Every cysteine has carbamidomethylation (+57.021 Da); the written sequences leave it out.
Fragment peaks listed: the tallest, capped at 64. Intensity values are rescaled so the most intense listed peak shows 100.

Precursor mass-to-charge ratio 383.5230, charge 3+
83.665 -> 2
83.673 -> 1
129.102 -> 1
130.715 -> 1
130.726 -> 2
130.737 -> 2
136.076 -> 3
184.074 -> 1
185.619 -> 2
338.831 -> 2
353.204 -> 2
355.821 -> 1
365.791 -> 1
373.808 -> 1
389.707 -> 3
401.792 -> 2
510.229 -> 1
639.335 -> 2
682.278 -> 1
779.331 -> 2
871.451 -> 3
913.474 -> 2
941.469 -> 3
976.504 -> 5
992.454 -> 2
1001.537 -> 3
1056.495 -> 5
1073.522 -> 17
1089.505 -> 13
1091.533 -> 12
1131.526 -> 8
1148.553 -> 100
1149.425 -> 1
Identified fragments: 136.076 Imm-Y; 185.619 b3²⁺; 353.204 b3-NH3; 389.707 b7-NH3²⁺; 510.229 y4; 639.335 b6; 682.278 y6; 779.331 y7; 941.469 b8-NH3; 992.454 y9; 1056.495 b9-NH3; 1073.522 b9; 1148.553 parent
Assignment: RGRPGDRYDG
Estimated probability: 99%
Modifications: none | Chemical formula: C46H73N19O16 | Calculated monoisotopic mass: 1147.5483 Da | Precursor mass error: -1.0 ppm | Matched intensity: 68% | Bond coverage: 5 of 9 | Observed mass: 1147.547 Da

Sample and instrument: Sample origin: Homo sapiens. Experimental condition: strain: Fibro-iPSC; material: cells; treatment: untreated; extract: MHC class I immunoprecipitation (W6/32). The analysis was done without digesting the sample with a protease. MS used: Q Exactive HF.